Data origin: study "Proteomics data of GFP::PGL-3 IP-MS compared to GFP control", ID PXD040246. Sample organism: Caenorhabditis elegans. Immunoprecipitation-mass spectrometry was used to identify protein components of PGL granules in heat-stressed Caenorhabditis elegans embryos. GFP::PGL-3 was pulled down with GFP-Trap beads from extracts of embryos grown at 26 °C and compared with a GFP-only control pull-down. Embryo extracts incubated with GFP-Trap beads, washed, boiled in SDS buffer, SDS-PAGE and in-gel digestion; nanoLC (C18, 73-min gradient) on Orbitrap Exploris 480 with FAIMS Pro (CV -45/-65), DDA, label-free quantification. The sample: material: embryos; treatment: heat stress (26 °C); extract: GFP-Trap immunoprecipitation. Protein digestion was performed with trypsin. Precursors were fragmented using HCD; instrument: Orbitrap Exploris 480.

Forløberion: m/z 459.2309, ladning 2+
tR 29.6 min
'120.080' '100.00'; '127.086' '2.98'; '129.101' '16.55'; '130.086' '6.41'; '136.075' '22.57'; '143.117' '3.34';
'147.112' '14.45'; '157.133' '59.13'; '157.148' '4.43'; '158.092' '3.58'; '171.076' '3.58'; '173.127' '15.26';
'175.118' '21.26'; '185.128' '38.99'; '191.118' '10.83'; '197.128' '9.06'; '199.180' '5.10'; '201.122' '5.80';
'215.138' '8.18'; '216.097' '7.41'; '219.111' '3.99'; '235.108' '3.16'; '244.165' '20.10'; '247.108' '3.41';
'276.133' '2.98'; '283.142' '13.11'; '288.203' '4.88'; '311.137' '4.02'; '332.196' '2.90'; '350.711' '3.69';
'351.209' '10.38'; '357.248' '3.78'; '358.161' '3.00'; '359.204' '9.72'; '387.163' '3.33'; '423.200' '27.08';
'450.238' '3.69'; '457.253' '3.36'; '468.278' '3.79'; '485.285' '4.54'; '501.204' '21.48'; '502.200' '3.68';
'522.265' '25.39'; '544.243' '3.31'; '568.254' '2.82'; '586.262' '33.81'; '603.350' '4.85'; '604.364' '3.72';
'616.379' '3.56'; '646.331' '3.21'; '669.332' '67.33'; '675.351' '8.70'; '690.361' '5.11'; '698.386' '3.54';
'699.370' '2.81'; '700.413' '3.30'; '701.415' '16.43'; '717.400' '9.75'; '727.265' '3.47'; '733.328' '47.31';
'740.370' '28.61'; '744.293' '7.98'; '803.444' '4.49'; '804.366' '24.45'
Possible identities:
- LAFYTM[+15.9949]R (confidence 99%)
Mods: oxidation on M6 | Calculated mass: 916.4477 Da | Precursor error: -0.5 ppm | Share of listed intensity explained: 66% | Backbone bonds with an ion: 5 of 6 | Observed mass: 916.447 Da | Order not fixed by the main ion series: T5-M6
Fragment ions:
120.080 immonium F
136.075 immonium Y
157.133 a2
158.092 y1-NH3
175.118 y1
185.128 b2
191.118 int(AF-CO)
219.111 int(AF)
283.142 int(FY-CO)
311.137 int(FY)
332.196 b3
358.161 y5-H2O²⁺
359.204 y3-CH4SO
423.200 y3
522.265 y4-CH4SO
568.254 y4-H2O
586.262 y4
669.332 y5-CH4SO
733.328 y5
740.370 y6-CH4SO
804.366 y6